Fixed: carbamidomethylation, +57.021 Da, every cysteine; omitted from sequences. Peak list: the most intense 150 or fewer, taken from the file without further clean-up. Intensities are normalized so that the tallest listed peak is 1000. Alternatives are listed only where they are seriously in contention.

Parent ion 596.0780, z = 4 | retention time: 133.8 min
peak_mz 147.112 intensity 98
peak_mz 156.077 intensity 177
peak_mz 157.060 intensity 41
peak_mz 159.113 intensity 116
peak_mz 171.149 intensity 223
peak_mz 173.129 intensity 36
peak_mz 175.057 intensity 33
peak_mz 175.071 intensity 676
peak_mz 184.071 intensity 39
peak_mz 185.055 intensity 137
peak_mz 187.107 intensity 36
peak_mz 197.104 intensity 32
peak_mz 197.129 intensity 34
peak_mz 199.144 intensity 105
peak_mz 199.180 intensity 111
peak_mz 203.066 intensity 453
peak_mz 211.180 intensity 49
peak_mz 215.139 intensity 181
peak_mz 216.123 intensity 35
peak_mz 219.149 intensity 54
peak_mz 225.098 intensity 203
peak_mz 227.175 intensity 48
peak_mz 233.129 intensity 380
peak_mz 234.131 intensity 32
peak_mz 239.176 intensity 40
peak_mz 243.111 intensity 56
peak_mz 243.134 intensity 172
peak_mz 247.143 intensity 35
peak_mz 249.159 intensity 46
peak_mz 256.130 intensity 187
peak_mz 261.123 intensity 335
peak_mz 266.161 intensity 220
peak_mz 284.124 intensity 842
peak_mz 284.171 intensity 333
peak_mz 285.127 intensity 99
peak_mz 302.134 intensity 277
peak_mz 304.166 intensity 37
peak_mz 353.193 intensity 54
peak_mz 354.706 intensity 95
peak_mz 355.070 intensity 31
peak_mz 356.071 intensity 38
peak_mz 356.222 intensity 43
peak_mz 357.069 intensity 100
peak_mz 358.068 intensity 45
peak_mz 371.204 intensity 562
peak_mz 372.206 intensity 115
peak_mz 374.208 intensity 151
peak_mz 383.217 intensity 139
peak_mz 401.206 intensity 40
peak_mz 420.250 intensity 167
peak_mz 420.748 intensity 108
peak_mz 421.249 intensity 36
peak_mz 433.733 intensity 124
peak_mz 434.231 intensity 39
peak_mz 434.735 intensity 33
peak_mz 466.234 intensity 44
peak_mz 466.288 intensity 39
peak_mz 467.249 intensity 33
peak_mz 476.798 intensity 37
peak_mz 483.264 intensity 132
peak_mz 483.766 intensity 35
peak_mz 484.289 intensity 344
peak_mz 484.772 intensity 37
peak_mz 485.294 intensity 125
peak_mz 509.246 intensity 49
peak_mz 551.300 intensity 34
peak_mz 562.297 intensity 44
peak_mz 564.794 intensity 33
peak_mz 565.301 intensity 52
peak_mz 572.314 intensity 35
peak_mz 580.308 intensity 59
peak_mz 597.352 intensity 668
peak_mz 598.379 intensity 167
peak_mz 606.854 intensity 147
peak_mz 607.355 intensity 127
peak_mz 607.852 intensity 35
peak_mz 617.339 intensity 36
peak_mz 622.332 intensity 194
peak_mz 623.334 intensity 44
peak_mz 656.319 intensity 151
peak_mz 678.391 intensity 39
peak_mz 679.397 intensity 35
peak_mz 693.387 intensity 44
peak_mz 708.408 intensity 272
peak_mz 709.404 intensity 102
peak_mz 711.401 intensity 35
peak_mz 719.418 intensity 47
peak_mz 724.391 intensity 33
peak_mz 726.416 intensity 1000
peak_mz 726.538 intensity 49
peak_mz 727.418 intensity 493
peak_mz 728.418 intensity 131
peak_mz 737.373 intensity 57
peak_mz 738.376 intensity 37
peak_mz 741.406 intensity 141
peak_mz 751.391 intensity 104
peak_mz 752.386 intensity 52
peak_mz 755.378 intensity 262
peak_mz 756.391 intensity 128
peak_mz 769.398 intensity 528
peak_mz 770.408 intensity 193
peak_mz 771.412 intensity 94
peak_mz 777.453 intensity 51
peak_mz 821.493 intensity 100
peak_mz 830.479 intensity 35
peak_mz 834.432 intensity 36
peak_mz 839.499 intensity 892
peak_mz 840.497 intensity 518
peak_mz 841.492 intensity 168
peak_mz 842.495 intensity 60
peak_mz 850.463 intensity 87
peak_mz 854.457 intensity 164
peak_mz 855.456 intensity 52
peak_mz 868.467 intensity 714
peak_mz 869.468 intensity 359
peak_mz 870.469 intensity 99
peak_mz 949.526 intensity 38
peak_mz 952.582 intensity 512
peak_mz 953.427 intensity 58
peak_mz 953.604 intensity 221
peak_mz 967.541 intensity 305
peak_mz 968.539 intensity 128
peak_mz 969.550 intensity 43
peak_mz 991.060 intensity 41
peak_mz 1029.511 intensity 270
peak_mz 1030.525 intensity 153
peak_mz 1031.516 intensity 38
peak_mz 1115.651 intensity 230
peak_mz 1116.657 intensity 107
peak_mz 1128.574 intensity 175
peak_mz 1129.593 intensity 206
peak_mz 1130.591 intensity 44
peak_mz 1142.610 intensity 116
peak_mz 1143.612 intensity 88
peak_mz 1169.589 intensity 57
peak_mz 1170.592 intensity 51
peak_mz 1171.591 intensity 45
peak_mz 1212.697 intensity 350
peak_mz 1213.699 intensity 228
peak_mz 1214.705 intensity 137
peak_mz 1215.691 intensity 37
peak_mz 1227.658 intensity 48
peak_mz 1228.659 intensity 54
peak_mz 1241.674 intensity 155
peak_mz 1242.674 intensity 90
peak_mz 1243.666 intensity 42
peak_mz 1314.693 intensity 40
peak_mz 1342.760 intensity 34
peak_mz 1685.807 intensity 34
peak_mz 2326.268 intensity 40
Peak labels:
mz,ion
147.11,y(1)
159.11,int SV-CO
171.15,int VV-CO
175.07,a(2)
185.06,b(2)-H2O
187.11,int SV
197.10,int SH-CO
199.14,int VV
199.18,int LI-CO
203.07,b(2)
215.14,int IE-CO
219.15,int VF-CO
225.10,int SH
227.18,int LI
233.13,int PY-CO
234.13,int PY-CO isotope
243.13,int IE
247.14,int VF
261.12,int PY
266.16,y(2)-H2O
284.12,b(3)-H2O
284.17,y(2)
285.13,b(3)-H2O isotope
302.13,b(3)
304.17,int VFG
353.19,y(3)-H2O
354.71,y(6)-H2O²⁺
371.20,y(3)
372.21,y(3) isotope
374.21,int IPY
401.21,b(4)
420.25,y(7)²⁺
420.75,y(7)²⁺ isotope
421.25,y(7)²⁺ 2nd isotope
476.80,y(8)²⁺
484.29,y(4)
485.29,y(4) isotope
606.85,y(10)²⁺
607.36,y(10)²⁺ isotope
607.85,y(10)²⁺ 2nd isotope
708.41,y(6)-H2O
711.40,y(12)-H2O²⁺
726.42,y(6)
727.42,y(6) isotope
728.42,y(6) 2nd isotope
821.49,y(7)-H2O
830.48,y(14)-H2O²⁺
839.50,y(7)
840.50,y(7) isotope
952.58,y(8)
991.06,y(17)²⁺
1115.65,y(9)
1116.66,y(9) isotope
1169.59,b(11)
1170.59,b(11) isotope
1171.59,b(11) 2nd isotope
1212.70,y(10)
1213.70,y(10) isotope
1214.71,y(10) 2nd isotope
Peptide candidates:
#1 DSVVFGVHTNIPYLIEILSHK (99%)
PTMs: none; Molecular formula: C111H173N27O31; Precursor error: +1.6 ppm; Matched intensity: 57%; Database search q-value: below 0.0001; Stretches of unproven order: D1-S2, F5-I11, E16-I17

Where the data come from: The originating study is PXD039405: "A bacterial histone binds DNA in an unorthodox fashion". Recorded for this sample: organism: Bdellovibrio bacteriovorus; material: cells; extract: whole cell extract; method: Q Exactive, HCD, 120 min gradient. Proteins were digested with trypsin. Fragment ions were generated by HCD.